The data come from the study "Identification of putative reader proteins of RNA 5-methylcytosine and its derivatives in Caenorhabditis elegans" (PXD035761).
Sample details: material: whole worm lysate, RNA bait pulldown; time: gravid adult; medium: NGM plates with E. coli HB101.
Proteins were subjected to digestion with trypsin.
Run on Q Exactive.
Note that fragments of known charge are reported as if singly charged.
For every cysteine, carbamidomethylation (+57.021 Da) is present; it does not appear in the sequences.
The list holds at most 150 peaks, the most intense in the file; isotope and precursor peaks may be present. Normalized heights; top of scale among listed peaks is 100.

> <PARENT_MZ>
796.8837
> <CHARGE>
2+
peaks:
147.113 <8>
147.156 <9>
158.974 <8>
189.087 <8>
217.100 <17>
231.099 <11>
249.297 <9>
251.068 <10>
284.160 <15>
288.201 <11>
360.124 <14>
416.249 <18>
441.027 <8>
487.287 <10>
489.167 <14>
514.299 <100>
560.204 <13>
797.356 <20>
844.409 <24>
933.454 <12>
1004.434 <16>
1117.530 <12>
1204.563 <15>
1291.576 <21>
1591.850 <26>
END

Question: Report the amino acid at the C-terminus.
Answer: Arginine (R).

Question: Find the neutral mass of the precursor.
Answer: It is 1591.753 Da, since (m/z − 1.00728) × 2 gives that value.

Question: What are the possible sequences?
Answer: STISSLCNTDPEIR (confidence 99%)

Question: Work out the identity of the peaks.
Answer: 288.201: y2; 514.299: y4; 844.409: y7; 1004.434: y8; 1117.530: y9; 1204.563: y10; 1291.576: y11; 189.087: b2; 284.160: b3-H2O